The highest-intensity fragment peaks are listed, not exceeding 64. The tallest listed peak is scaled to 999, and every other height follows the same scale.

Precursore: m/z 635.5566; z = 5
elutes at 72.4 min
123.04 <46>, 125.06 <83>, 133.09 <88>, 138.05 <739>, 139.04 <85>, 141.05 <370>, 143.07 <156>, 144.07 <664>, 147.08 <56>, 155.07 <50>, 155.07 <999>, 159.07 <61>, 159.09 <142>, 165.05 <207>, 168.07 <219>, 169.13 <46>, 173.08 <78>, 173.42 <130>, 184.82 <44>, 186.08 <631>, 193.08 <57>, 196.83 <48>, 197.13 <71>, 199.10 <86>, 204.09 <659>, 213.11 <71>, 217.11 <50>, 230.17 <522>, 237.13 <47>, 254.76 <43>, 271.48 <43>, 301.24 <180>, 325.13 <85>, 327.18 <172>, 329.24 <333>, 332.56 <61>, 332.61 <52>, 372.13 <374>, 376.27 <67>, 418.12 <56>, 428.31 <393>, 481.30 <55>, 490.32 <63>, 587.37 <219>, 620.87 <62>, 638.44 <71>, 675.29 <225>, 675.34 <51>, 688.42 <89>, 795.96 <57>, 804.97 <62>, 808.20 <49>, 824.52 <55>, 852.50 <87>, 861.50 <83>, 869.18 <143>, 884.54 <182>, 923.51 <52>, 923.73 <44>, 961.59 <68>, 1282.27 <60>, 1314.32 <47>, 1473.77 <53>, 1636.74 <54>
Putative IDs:
#1 [TMT6plex]-VVPLWHPAHLQTLPVTPNK[TMT6plex] with O-linked sugar of composition HexNAc2Hex1 (+568.212 Da) (unlocalised)	fairly high, 90%
Precursor neutral mass: 3172.747 Da
Labelled peaks: oxonium HexNAc fragment at 138.05, oxonium HexNAc fragment at 144.07, immonium W at 159.09, oxonium HexNAc-2H2O at 168.07, VP-CO internal at 169.13, oxonium HexNAc-H2O at 186.08, VP internal at 197.13, oxonium HexNAc at 204.09, intact tag at 230.17, a1 at 301.24, b1 at 329.24, y1 at 376.27, b2 at 428.31, b6^2+ at 481.30, y2 at 490.32, y3 at 587.37, b4 at 638.44, y4 at 688.42, b12-H2O^2+ at 795.96, b12^2+ at 804.97, b5 at 824.52, b13-H2O^2+ at 852.50, b13^2+ at 861.50, Y0^3+ at 869.18, y6 at 884.54, b6 at 961.59

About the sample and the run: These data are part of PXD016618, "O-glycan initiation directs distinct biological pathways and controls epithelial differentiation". The sample under study is from Homo sapiens. Sample details: run type: fraction series; strain: HaCaT; material: keratinocyte cell line; extract: Jacalin lectin enriched desialylated O-glycopeptides; method: TMT10plex, Orbitrap Fusion, HCD/ETD; mixed conditions: wild type, GALNT1 knockout, GALNT2 knockout, GALNT3 knockout (three clones each); fraction: high pH fraction 8. Digest: trypsin.